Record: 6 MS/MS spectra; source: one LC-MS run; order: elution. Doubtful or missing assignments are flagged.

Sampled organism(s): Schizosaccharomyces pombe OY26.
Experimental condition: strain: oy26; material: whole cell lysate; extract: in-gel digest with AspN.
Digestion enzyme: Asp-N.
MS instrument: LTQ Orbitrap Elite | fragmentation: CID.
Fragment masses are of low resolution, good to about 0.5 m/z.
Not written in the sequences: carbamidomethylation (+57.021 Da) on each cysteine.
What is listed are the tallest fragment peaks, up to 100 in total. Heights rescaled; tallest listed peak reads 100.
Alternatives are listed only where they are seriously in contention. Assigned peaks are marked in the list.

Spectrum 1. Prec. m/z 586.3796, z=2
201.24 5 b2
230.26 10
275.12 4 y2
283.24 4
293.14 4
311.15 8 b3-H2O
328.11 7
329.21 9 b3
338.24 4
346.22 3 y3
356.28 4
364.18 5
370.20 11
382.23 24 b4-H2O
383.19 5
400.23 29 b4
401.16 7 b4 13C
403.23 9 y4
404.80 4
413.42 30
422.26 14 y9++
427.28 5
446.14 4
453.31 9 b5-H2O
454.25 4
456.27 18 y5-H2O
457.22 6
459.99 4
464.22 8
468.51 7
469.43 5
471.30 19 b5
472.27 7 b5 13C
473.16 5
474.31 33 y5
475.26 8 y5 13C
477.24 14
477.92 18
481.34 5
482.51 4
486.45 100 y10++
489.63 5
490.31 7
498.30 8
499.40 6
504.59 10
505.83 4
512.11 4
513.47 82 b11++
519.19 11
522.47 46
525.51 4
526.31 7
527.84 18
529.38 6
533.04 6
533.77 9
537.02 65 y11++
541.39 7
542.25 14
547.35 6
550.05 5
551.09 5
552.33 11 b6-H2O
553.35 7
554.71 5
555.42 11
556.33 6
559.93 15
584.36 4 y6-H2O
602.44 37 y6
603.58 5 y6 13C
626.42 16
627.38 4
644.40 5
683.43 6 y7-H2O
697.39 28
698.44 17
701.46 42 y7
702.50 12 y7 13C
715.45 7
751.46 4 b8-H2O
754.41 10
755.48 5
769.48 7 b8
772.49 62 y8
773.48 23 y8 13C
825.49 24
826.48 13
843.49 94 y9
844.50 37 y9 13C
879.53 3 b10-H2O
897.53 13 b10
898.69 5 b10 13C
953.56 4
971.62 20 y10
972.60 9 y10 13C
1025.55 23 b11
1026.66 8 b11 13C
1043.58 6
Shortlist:
  VTKAAVKAGAKK [99%]
Chemical formula: C52H98N16O14
Calculated monoisotopic mass: 1170.7448 Da
Backbone bonds with an ion: 11 of 11

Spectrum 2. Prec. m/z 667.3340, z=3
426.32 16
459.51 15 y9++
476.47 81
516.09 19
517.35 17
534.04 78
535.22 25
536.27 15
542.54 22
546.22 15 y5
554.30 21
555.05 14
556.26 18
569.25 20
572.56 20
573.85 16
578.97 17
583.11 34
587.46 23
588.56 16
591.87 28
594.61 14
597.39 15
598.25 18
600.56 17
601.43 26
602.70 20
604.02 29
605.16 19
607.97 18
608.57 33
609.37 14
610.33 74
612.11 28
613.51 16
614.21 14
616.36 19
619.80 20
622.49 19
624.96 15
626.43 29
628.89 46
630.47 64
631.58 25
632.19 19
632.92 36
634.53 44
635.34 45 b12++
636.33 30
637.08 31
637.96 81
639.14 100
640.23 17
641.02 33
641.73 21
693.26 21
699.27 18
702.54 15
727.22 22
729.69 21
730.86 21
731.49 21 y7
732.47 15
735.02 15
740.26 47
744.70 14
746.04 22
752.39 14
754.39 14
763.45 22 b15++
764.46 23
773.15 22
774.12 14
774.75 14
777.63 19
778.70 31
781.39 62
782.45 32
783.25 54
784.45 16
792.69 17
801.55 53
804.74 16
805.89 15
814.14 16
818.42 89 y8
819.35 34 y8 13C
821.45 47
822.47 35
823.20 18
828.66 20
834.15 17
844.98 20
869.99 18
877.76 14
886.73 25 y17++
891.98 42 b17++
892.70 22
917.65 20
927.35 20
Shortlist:
  DIKPTVQN[+0.9840]GEVSANAEQKA [70%]
  DIKPTVQ[+0.9840]NGEVSANAEQKA [15%]
The site of the modification is ambiguous.

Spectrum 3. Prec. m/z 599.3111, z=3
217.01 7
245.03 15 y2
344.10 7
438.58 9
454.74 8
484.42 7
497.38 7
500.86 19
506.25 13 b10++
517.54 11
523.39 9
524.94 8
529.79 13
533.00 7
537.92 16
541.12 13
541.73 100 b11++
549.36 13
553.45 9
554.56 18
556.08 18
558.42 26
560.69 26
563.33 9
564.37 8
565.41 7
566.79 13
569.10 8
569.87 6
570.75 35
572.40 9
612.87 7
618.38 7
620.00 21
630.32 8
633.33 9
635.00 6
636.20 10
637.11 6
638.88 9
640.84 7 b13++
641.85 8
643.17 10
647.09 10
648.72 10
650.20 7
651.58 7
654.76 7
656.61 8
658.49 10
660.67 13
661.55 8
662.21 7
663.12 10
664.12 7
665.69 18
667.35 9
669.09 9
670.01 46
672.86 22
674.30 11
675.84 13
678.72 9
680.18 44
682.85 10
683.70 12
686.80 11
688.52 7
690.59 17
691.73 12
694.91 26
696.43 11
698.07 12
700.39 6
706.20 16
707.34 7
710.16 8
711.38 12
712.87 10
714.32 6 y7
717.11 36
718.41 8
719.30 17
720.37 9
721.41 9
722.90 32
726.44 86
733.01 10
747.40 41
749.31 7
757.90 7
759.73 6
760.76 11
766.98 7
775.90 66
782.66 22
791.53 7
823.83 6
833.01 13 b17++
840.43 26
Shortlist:
  ASRAAAEEPQAPTAEAIL [40%]

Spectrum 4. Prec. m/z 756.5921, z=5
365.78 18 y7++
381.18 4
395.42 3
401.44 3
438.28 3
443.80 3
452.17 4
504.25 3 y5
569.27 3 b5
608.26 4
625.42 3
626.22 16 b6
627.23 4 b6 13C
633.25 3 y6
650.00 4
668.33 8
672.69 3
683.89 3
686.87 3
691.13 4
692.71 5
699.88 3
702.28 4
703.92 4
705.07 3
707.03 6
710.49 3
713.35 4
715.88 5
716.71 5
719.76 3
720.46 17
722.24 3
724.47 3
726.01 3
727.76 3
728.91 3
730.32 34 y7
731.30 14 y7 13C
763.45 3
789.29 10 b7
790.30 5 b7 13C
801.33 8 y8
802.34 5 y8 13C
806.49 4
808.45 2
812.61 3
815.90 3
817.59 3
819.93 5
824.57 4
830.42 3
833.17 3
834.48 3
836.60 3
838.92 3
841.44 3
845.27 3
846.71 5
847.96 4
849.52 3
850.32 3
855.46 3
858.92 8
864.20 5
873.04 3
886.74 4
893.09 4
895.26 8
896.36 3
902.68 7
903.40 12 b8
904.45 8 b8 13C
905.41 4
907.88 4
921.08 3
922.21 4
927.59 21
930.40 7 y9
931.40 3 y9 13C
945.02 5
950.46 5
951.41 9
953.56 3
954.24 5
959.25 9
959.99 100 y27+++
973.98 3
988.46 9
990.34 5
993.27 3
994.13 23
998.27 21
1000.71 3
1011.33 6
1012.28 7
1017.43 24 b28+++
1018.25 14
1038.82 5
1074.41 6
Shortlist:
  ERVLAGYNPPPFAPKSGIKIQVNENEEAPETAANK [90%]
Chemical formula: C167H264N46O54
Calculated monoisotopic mass: 3777.9326 Da
Backbone bonds with an ion: 9 of 34

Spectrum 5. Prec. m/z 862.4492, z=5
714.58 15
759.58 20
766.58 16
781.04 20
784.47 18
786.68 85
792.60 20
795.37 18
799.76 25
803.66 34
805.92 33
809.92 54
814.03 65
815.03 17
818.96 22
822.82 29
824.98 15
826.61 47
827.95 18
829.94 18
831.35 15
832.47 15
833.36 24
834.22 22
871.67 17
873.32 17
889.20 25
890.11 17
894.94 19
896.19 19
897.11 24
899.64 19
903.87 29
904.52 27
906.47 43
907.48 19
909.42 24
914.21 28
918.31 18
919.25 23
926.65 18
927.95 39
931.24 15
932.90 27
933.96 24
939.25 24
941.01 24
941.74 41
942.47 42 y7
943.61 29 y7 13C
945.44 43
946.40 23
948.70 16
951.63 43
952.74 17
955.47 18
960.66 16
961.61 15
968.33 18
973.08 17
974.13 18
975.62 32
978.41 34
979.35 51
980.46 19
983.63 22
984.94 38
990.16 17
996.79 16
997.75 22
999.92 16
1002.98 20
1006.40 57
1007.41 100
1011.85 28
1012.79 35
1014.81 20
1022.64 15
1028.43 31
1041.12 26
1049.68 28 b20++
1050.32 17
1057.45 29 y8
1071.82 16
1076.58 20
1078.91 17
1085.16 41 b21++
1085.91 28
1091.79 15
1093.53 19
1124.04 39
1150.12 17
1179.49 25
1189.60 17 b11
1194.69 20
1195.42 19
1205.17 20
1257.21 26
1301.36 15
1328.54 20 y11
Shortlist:
  DGILFGSRLMVAKEAHTSLAAKEAIVAAKGVDDSEWEKTY as its M+1 isotope [90%]
Chemical formula: C191H304N50O61S
Calculated monoisotopic mass: 4306.1944 Da
Backbone bonds with an ion: 6 of 39

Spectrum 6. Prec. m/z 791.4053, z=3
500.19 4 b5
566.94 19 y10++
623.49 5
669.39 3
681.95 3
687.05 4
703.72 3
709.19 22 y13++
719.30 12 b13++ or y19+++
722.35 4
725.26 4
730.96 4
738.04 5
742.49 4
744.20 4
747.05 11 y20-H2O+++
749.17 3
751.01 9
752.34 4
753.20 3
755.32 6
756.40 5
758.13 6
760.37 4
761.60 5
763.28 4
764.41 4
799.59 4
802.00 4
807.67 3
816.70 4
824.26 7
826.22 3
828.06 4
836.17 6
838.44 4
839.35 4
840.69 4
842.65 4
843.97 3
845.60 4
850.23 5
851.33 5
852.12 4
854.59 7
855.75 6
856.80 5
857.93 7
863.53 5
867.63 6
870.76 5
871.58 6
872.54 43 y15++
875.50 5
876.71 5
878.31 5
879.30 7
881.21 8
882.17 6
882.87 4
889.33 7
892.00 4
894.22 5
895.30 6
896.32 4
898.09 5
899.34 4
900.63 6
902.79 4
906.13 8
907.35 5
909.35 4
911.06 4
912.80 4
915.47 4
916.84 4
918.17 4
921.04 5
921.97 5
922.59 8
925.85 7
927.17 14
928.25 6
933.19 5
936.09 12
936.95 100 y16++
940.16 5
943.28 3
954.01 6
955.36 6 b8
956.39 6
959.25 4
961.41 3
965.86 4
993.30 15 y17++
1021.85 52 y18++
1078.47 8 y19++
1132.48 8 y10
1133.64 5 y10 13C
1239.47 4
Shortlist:
  DTLGIEYYGN[+0.9840]IPVHIQENAPK [45%]
  DTLGIEYYGNIPVHIQENAPK as its M+1 isotope [30%]
  DTLGIEYYGNIPVHIQEN[+0.9840]APK [10%]
Either deamidation, or the instrument picked a heavier isotope.